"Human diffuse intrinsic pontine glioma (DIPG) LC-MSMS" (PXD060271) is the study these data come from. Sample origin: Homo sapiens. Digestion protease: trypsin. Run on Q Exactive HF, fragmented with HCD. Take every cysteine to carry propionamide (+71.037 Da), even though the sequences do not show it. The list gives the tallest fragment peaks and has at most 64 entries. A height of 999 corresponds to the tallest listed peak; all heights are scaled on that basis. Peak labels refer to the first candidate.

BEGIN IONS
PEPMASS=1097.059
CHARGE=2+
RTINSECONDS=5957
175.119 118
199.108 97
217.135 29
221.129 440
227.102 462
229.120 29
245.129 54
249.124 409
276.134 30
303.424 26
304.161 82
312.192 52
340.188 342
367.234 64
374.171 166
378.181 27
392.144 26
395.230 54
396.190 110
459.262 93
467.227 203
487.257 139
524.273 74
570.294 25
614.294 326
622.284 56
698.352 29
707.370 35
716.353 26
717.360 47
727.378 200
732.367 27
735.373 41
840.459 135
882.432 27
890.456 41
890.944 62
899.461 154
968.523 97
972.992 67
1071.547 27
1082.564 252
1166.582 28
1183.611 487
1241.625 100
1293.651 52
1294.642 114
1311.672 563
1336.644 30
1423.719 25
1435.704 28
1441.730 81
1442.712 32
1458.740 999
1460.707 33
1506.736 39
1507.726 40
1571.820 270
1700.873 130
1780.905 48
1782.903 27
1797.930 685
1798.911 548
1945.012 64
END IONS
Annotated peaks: y1 = 175.119; y2 = 304.161; y3 = 467.227; y4 = 614.294; y5 = 727.378; y6 = 840.459; y7 = 968.523; y8 = 1082.564; y9 = 1183.611; y10 = 1311.672; y11 = 1458.740; y12 = 1571.820; y13 = 1700.873; y14 = 1797.930; y14^2 = 899.461; y15 = 1945.012; y15^2 = 972.992; b2 = 249.124; b3 = 396.190; b5 = 622.284; b6 = 735.373; b7 = 882.432; y9-17 = 1166.582; y10-18 = 1293.651; y10-17 = 1294.642; y11-17 = 1441.730; y14-17 = 1780.905; y14-18^2 = 890.456; y14-17^2 = 890.944; b3-18 = 378.181; b6-18 = 717.360; a2 = 221.129; int(PE-28) = 199.108; int(FP-28) = 217.135; int(PE) = 227.102; int(FP) = 245.129; int(FQ) = 276.134; int(PEI) = 340.188; int(FPE) = 374.171; int(FPEI) = 487.257
Possible peptides:
- TFFPEIFQTNQLLFYER 99%
Mods: none
Share of listed intensity explained: 84%
Cleavages seen: 15 of 16
Source protein: SHC SH2 domain-binding protein 1 (SHCBP1, Q8NEM2)
Species: Homo sapiens
Precursor neutral mass: 2192.103 Da
Order not shown by the fragments: T1-F2